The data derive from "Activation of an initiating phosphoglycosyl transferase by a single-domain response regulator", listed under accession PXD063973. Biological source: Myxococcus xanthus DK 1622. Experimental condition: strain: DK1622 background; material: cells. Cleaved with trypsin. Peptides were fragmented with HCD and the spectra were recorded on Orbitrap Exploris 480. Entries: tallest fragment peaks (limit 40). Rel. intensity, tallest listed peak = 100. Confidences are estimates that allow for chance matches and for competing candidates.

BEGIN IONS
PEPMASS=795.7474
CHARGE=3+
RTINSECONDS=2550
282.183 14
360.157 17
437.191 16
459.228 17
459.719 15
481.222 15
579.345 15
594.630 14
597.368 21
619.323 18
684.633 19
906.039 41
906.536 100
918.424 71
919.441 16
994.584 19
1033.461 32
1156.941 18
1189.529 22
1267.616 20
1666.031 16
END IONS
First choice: TVADAAALLSVLAGVDPSDGATGASR 0.60 or something unlisted 0.40
Measured neutral mass: 2384.220 Da
Explained peaks: 619.323 [y7], 918.424 [y10], 459.719 [y10(2+)], 1033.461 [y11], 1189.529 [y13]